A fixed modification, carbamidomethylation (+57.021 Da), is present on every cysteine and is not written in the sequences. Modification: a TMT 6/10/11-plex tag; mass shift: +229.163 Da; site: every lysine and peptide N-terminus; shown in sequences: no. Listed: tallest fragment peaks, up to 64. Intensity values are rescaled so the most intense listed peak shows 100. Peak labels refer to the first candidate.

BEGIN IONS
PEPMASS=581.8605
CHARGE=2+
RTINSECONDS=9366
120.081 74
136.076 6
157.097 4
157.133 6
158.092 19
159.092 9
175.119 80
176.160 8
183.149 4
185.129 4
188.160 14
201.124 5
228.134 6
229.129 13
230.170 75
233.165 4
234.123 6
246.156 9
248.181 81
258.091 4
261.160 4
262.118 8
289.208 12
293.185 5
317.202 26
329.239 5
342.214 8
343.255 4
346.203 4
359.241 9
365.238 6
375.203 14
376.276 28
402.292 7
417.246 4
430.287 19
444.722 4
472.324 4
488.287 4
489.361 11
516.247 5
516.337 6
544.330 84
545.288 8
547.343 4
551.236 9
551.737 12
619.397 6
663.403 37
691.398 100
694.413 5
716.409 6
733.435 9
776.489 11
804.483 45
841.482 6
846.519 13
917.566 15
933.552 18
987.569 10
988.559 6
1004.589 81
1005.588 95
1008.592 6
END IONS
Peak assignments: 175.12 -> y1 +R, 246.16 -> y2 +A, 359.24 -> y3 +L, 472.32 -> y4 +I, 619.40 -> y5 +F, 733.44 -> y6 +N, 846.52 -> y7 +L, 317.20 -> b1 +S, 430.29 -> b2 +L, 544.33 -> b3 +N, 691.40 -> b4 +F, 804.48 -> b5 +I, 917.57 -> b6 +L, 158.09 -> y1-NH3, 229.13 -> y2-NH3, 342.21 -> y3-NH3, 716.41 -> y6-NH3, 289.21 -> a1, 402.29 -> a2, 516.34 -> a3, 663.40 -> a4, 776.49 -> a5, 157.13 -> internal LA-CO, 185.13 -> internal LA, 228.13 -> internal LN, 233.17 -> internal FI-CO, 234.12 -> internal NF-CO, 261.16 -> internal FI, 262.12 -> internal NF, 375.20 -> internal LNF, 488.29 -> internal LNFI, 120.08 -> Imm-F, 230.17 -> cleaved tag
Assignment: SLNFILAR
Posterior probability: 99%
PTMs: only the fixed ones
Molecular formula: C51[13C]4H92N13[15N]O13
Theoretical neutral mass: 1161.7073 Da
Precursor mass error: -0.7 ppm
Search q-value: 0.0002
Source protein: Epidermal growth factor receptor kinase substrate 8-like protein 3 (EPS8L3, Q8TE67)
Protein's organism: Homo sapiens
Measured neutral mass: 1161.706 Da
Residues the ladder does not order: none

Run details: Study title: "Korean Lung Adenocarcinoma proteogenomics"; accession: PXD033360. The sample analysed here came from Homo sapiens. Recorded for this sample: material: lung tissue; clinical group: never-smoker lung adenocarcinoma without EGFR or ALK alteration; extract: tryptic peptides, high-pH reversed-phase fraction, global proteome; fraction: 1. Proteolysis: trypsin. Instrument used: Q Exactive. Fragmentation used: HCD.